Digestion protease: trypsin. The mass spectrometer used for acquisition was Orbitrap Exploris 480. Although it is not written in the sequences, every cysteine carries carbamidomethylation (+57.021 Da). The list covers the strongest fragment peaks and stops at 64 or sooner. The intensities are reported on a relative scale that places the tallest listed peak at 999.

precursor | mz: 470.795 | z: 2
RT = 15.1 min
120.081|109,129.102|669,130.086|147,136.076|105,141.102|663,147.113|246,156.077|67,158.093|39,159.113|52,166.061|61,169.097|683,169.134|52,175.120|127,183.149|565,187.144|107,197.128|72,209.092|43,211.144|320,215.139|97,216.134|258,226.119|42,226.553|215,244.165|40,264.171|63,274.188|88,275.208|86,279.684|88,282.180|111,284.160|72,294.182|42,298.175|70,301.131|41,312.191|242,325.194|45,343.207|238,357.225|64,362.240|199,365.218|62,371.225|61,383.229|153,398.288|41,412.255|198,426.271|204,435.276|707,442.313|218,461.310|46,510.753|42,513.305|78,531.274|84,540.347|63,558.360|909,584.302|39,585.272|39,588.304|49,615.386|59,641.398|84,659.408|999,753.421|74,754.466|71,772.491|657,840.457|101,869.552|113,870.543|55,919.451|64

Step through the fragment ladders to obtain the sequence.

The 2+ precursor at m/z 470.795 corresponds to a neutral mass of 939.575 Da.

From a start of water plus a proton (19.018), the y ions read from the C-terminal end:
y1 147.113: +128.095 = K
y2 275.208: +128.095 = K
y3 362.240: +87.032 = S
y4 461.310: +99.070 = V
y5 558.360: +97.050 = P
y6 659.408: +101.048 = T
y7 772.491: +113.083 = L/I
y8 869.552: +97.061 = P
Delta mass, final y ion to intact peptide (MH+): 71.03 = A

b series (read from the N-terminus; start 1.007, a proton):
b2 169.097: +168.090 = a gap consistent with A + P
b3 282.180: +113.083 = L/I
b4 383.229: +101.049 = T

Sequence matched: APITPVSKK (theoretical mass 939.575 Da). The steps do not tell L from I, so the letters chosen there are not shown by the ladders.

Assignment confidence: 99%
Interpreted peaks: [(129.102, "y1-H2O"), (130.086, "y1-NH3"), (141.102, "a2"), (147.113, "y1"), (169.097, "b2"), (169.134, "int PV-CO"), (183.149, "int PI-CO"), (187.144, "int IT-CO"), (197.128, "int PV"), (211.144, "int PI"), (215.139, "int IT"), (216.134, "int SK"), (264.171, "b3-H2O"), (275.208, "y2"), (279.684, "y5++"), (282.180, "b3"), (284.160, "int PVS"), (294.182, "int PIT-H2O"), (298.175, "int TPV"), (312.191, "int PIT"), (362.240, "y3"), (365.218, "b4-H2O"), (383.229, "b4"), (412.255, "int PVSK"), (426.271, "y8-H2O++"), (435.276, "y8++"), (461.310, "y4"), (540.347, "y5-H2O"), (558.360, "y5"), (641.398, "y6-H2O"), (659.408, "y6"), (772.491, "y7"), (869.552, "y8")]